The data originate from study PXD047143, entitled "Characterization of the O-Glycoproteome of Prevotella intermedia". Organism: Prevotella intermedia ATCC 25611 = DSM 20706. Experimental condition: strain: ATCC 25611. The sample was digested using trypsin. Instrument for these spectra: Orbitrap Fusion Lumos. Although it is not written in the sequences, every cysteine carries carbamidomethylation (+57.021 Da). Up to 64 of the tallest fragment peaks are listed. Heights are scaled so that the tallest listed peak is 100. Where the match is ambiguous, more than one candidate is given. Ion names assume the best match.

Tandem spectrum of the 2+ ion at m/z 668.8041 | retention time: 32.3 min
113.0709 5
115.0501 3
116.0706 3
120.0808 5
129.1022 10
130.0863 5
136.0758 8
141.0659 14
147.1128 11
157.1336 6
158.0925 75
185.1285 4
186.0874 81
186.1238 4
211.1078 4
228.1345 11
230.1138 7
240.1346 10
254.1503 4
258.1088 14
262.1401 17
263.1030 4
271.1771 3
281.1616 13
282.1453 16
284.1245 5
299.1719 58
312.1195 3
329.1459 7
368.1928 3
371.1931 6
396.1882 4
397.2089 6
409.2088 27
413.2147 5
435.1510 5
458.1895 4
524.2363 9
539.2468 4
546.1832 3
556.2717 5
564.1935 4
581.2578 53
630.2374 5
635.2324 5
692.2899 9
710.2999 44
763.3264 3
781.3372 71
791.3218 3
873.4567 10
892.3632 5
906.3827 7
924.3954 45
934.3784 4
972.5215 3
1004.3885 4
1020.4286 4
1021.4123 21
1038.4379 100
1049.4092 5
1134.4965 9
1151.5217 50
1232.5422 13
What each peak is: y1-H2O+ (129.10) | y1-NH3+ (130.09) | y1+ (147.11) | b2-NH3+ (211.11) | b2+ (228.13) | b4-NH3+ (396.19) | b4+ (413.21) | y7-H2O+ (906.38) | y7+ (924.40)
Best candidate: NIQGWM(+15.99)PEAM(+15.99)K - 0.90
Calculated mass: 1335.5951 Da
Intensity explained: 11%
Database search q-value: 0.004
Measured neutral mass: 1335.594 Da
Order not fixed by the main ion series: N1-I2, Q3-G4, W5-M10